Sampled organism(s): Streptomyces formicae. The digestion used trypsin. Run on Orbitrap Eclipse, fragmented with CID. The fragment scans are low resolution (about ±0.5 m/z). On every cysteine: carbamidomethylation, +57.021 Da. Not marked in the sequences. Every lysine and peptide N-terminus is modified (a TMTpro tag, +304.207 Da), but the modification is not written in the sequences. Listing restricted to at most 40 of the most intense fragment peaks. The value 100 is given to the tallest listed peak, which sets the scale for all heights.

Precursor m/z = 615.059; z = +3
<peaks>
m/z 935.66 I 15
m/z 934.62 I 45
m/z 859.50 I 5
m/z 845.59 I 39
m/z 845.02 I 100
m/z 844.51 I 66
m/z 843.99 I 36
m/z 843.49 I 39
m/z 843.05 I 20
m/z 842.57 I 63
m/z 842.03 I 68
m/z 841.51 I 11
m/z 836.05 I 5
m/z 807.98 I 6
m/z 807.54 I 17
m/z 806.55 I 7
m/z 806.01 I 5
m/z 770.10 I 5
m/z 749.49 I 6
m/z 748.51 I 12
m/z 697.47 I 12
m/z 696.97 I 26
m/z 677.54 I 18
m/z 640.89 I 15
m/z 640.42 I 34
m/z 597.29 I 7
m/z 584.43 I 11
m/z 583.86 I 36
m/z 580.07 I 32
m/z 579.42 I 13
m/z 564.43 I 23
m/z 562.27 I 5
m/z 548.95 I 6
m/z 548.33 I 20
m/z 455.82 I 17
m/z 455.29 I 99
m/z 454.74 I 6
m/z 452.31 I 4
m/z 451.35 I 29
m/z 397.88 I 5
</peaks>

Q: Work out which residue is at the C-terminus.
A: K = lysine.

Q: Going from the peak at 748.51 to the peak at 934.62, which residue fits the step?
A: The distance between the peaks is 186.11, which fits the residue mass of tryptophan (W), 186.08.

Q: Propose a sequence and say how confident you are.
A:
1. GKDWALIK (very strong, 99%)

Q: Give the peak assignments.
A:
ion	m/z
b2++	397.88
y1	451.35
y1 iso1	452.31
b3++	455.29
b4++	548.33
y2	564.43
b5++	583.86
b6++	640.42
y3	677.54
b7++	696.97
y4	748.51
y4 iso1	749.49
y5	934.62
y5 iso1	935.66